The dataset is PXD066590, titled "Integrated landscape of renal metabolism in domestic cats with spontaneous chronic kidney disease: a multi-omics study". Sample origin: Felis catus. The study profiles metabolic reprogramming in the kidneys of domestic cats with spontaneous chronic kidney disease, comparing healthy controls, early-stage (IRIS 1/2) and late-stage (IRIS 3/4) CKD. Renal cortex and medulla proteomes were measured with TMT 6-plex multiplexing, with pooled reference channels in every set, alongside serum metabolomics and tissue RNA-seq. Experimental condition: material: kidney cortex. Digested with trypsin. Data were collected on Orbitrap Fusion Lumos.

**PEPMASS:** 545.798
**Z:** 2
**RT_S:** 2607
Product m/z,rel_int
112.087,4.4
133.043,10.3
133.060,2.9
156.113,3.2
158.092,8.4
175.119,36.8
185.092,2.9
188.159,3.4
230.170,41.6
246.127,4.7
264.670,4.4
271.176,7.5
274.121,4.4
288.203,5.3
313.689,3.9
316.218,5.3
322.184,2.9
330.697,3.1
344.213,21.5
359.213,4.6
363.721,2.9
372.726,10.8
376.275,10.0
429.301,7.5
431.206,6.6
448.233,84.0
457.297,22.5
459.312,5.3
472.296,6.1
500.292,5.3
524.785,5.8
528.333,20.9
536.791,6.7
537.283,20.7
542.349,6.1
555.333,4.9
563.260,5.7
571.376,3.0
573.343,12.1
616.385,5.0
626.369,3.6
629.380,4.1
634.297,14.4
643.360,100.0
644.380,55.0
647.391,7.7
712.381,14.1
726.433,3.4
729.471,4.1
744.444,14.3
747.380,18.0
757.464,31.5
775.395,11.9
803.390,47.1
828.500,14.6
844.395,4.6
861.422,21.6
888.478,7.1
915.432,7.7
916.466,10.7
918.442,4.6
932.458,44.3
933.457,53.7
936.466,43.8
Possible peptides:
* (tmt)-NLADC(cam)LR - very high
Molecular formula: C42[13C]4H80N13[15N]O14S | Monoisotopic mass: 1089.5804 Da | Explained intensity: 55% | Cleavages seen: 6 of 6 | From protein: Proteasome subunit beta (PSMB2, A0ABI7ZMV8) | Position in protein: 87-93 | Species: Felis catus | Residues the ladder does not order: none
Peak assignments:
mz,ion
112.087,imm(R-NH3)
133.043,imm(C(cam))
158.092,y1-NH3
175.119,y1
230.170,tag ion
246.127,int(C(cam)L-CO)
271.176,y2-NH3
274.121,int(C(cam)L)
288.203,y2
316.218,a1
344.213,b1
429.301,a2
431.206,y3-NH3
448.233,y3
457.297,b2
528.333,b3
536.791,p-H2O++
537.283,p-NH3++
563.260,y4
634.297,y5
643.360,b4
747.380,y6
775.395,a5
803.390,b5
888.478,a6
916.466,b6